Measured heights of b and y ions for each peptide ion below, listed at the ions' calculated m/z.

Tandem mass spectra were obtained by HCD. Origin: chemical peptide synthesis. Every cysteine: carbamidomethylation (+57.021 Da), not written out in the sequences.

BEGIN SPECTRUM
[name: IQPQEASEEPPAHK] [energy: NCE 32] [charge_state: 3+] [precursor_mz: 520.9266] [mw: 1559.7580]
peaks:
productMz 147.113 rel 3 assignment y1
productMz 242.150 rel 42 assignment b2
productMz 275.161 rel 16 assignment y5 2+
productMz 284.172 rel 13 assignment y2
productMz 355.209 rel 4 assignment y3
productMz 404.203 rel 1 assignment y7 2+
productMz 447.719 rel 2 assignment y8 2+
productMz 452.262 rel 18 assignment y4
productMz 467.261 rel 2 assignment b4
productMz 483.238 rel 2 assignment y9 2+
productMz 547.759 rel 1 assignment y10 2+
productMz 549.314 rel 100 assignment y5
productMz 596.304 rel 6 assignment b5
productMz 611.789 rel 5 assignment y11 2+
productMz 660.315 rel 83 assignment y12 2+
productMz 667.341 rel 4 assignment b6
productMz 678.357 rel 11 assignment y6
productMz 724.344 rel 1 assignment y13 2+
productMz 807.400 rel 8 assignment y7
productMz 883.416 rel 2 assignment b8
productMz 894.432 rel 21 assignment y8
productMz 965.469 rel 18 assignment y9
productMz 1012.458 rel 1 assignment b9
productMz 1094.511 rel 30 assignment y10
productMz 1206.564 rel 1 assignment b11
productMz 1222.570 rel 3 assignment y11
END SPECTRUM

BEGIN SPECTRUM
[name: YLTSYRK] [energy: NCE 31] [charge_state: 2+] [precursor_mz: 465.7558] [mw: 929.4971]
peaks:
productMz 147.113 rel 1 assignment y1
productMz 277.155 rel 16 assignment b2
productMz 277.158 rel 16 assignment y4 2+
productMz 303.214 rel 1 assignment y2
productMz 327.682 rel 8 assignment y5 2+
productMz 378.202 rel 2 assignment b3
productMz 384.224 rel 7 assignment y6 2+
productMz 392.703 rel 1 assignment b6 2+
productMz 465.234 rel 2 assignment b4
productMz 466.277 rel 7 assignment y3
productMz 553.309 rel 18 assignment y4
productMz 654.357 rel 100 assignment y5
productMz 767.441 rel 16 assignment y6
productMz 784.399 rel 1 assignment b6
END SPECTRUM

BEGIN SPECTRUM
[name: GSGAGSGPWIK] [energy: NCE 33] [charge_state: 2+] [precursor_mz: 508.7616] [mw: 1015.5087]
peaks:
productMz 145.061 rel 18 assignment b2
productMz 147.113 rel 24 assignment y1
productMz 202.082 rel 19 assignment b3
productMz 260.197 rel 11 assignment y2
productMz 273.119 rel 10 assignment b4
productMz 330.141 rel 1 assignment b5
productMz 344.195 rel 1 assignment y6 2+
productMz 446.276 rel 3 assignment y3
productMz 543.329 rel 14 assignment y4
productMz 600.350 rel 29 assignment y5
productMz 687.382 rel 22 assignment y6
productMz 744.404 rel 100 assignment y7
productMz 815.441 rel 19 assignment y8
productMz 872.462 rel 33 assignment y9
END SPECTRUM

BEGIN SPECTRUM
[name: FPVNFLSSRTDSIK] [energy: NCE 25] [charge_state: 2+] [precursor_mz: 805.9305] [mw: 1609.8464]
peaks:
productMz 147.113 rel 82 assignment y1
productMz 245.128 rel 33 assignment b2
productMz 347.229 rel 46 assignment y3
productMz 563.304 rel 12 assignment y5
productMz 605.308 rel 15 assignment b5
productMz 634.336 rel 35 assignment y11 2+
productMz 676.336 rel 19 assignment b12 2+
productMz 683.870 rel 28 assignment y12 2+
productMz 718.392 rel 16 assignment b6
productMz 732.396 rel 100 assignment y13 2+
productMz 732.878 rel 89 assignment b13 2+
productMz 893.469 rel 60 assignment y8
productMz 1006.553 rel 41 assignment y9
productMz 1153.621 rel 15 assignment y10
productMz 1264.632 rel 48 assignment b11
productMz 1267.664 rel 30 assignment y11
productMz 1366.733 rel 36 assignment y12
productMz 1464.748 rel 36 assignment b13
END SPECTRUM

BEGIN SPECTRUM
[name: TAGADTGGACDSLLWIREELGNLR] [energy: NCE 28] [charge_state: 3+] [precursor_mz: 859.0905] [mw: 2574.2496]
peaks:
productMz 173.092 rel 32 assignment b2
productMz 175.119 rel 2 assignment y1
productMz 230.114 rel 36 assignment b3
productMz 301.151 rel 17 assignment b4
productMz 416.178 rel 20 assignment b5
productMz 493.773 rel 5 assignment y8 2+
productMz 517.225 rel 8 assignment b6
productMz 550.315 rel 6 assignment y9 2+
productMz 572.352 rel 3 assignment y5
productMz 574.247 rel 5 assignment b7
productMz 631.268 rel 1 assignment b8
productMz 643.354 rel 12 assignment y10 2+
productMz 699.896 rel 7 assignment y11 2+
productMz 702.305 rel 1 assignment b9
productMz 756.438 rel 3 assignment y12 2+
productMz 799.954 rel 19 assignment y13 2+
productMz 857.468 rel 11 assignment y14 2+
productMz 937.483 rel 31 assignment y15 2+
productMz 973.002 rel 18 assignment y16 2+
productMz 1001.512 rel 46 assignment y17 2+
productMz 1030.023 rel 100 assignment y18 2+
productMz 1080.547 rel 53 assignment y19 2+
productMz 1138.060 rel 53 assignment y20 2+
productMz 1173.579 rel 10 assignment y21 2+
productMz 1202.090 rel 42 assignment y22 2+
productMz 1237.608 rel 2 assignment y23 2+
END SPECTRUM

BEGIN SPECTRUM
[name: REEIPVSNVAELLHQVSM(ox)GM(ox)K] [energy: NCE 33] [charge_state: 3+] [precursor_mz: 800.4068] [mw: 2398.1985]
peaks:
productMz 147.113 rel 54 assignment y1
productMz 294.148 rel 15 assignment y2
productMz 313.169 rel 14 assignment b5 2+
productMz 362.703 rel 19 assignment b6 2+
productMz 463.241 rel 16 assignment b8 2+
productMz 475.215 rel 36 assignment y8 2+
productMz 512.775 rel 75 assignment b9 2+
productMz 528.278 rel 83 assignment b4
productMz 531.757 rel 22 assignment y9 2+
productMz 548.293 rel 62 assignment b10 2+
productMz 612.815 rel 44 assignment b11 2+
productMz 684.305 rel 13 assignment y6
productMz 688.339 rel 25 assignment y12 2+
productMz 724.399 rel 40 assignment b6
productMz 794.428 rel 71 assignment b14 2+
productMz 811.431 rel 27 assignment b7
productMz 812.364 rel 22 assignment y7
productMz 858.457 rel 61 assignment b15 2+
productMz 907.992 rel 55 assignment b16 2+
productMz 925.474 rel 100 assignment b8
productMz 949.423 rel 44 assignment y8
productMz 951.508 rel 20 assignment b17 2+
productMz 1024.542 rel 34 assignment b9
productMz 1062.507 rel 31 assignment y9
productMz 1095.579 rel 28 assignment b10
productMz 1224.622 rel 53 assignment b11
productMz 1337.706 rel 26 assignment b12
productMz 1450.790 rel 28 assignment b13
END SPECTRUM

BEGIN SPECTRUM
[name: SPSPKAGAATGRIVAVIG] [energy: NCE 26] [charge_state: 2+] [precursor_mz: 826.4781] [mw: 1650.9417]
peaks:
productMz 185.092 rel 9 assignment b2
productMz 189.123 rel 5 assignment y2
productMz 272.124 rel 4 assignment b3
productMz 369.177 rel 3 assignment b4
productMz 497.272 rel 7 assignment b5
productMz 541.291 rel 2 assignment b12 2+
productMz 568.309 rel 12 assignment b6
productMz 597.833 rel 2 assignment b13 2+
productMz 625.330 rel 3 assignment b7
productMz 642.393 rel 5 assignment y14 2+
productMz 647.367 rel 20 assignment b14 2+
productMz 682.886 rel 36 assignment b15 2+
productMz 690.920 rel 53 assignment y15 2+
productMz 696.367 rel 5 assignment b8
productMz 732.420 rel 100 assignment b16 2+
productMz 734.436 rel 30 assignment y16 2+
productMz 767.405 rel 3 assignment b9
productMz 782.962 rel 9 assignment y17 2+
productMz 784.504 rel 5 assignment y8
productMz 788.962 rel 92 assignment b17 2+
productMz 868.452 rel 3 assignment b10
productMz 885.552 rel 6 assignment y9
productMz 956.589 rel 12 assignment y10
productMz 1027.626 rel 7 assignment y11
productMz 1084.647 rel 35 assignment y12
productMz 1155.684 rel 27 assignment y13
productMz 1283.779 rel 5 assignment y14
productMz 1293.727 rel 2 assignment b14
productMz 1380.832 rel 10 assignment y15
productMz 1463.833 rel 2 assignment b16
productMz 1467.864 rel 7 assignment y16
END SPECTRUM